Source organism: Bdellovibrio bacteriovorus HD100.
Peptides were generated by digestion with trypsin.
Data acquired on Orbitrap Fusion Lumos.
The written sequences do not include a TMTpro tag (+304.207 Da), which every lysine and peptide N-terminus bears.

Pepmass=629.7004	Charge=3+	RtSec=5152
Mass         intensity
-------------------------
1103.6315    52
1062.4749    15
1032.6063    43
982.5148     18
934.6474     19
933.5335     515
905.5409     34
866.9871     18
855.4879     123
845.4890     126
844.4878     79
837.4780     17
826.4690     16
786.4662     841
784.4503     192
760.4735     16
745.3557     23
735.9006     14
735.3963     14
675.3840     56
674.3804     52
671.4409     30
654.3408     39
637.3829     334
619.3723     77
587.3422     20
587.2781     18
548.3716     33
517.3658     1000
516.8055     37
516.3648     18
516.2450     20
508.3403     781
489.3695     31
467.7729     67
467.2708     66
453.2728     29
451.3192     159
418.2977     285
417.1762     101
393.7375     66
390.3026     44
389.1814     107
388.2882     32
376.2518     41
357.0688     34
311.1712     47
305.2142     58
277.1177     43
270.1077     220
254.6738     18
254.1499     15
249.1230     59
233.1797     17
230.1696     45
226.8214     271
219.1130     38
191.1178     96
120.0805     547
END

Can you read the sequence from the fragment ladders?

The uncharged mass of the precursor at m/z 629.7004 (3+) is 1886.079 Da.

Starting from water plus a proton (19.018), the y series reads from the C-terminus:
y1 451.3192: +432.3014 = K(+304.21)
y2 508.3403: +57.0211 = G
y3 637.3829: +129.0426 = E
y4 784.4503: +147.0674 = F
y5 855.4879: +71.0376 = A
From the last y ion to the intact peptide (MH+): 1031.60 = a gap, not read here

b series, N-terminal residue first, counted from a proton (1.007):
b1 418.2977: +417.2904 = L/I with the terminal +304.21
b2 517.3658: +99.0681 = V
b4 671.4409: +154.0751 = a gap (could be G + P, in either order)
b5 786.4662: +115.0253 = D
b6 933.5335: +147.0673 = F
b7 1032.6063: +99.0728 = V
b8 1103.6315: +71.0252 = A

The steps fix LV{154.0751}DFVAFEGK, where a mass stands for residues that they leave open. Mass does not tell L from I, so L stands for either.

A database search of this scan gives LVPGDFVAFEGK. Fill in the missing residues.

154.0751: PG, 154.074 by calculation
The whole peptide comes to 1886.080 Da, against 1886.079 measured.

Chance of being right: 99%
Ion assignments: 120.0805 is imm F, 191.1178 is int(AF-CO), 219.1130 is int(AF), 249.1230 is int(FE-CO), 254.1499 is int(VPG), 254.6738 is y2(2+), 270.1077 is int(PGD), 277.1177 is int(FE), 305.2142 is whole tag, 390.3026 is a1, 417.1762 is int(PGDF), 418.2977 is b1, 451.3192 is y1, 489.3695 is a2, 508.3403 is y2, 516.2450 is int(PGDFV), 517.3658 is b2, 587.2781 is int(PGDFVA), 619.3723 is y3-H2O, 637.3829 is y3, 671.4409 is b4, 735.3963 is y11(2+), 735.9006 is y11(2+) M+1, 784.4503 is y4, 786.4662 is b5, 837.4780 is y5-H2O, 855.4879 is y5, 905.5409 is a6, 933.5335 is b6, 1032.6063 is b7, 1103.6315 is b8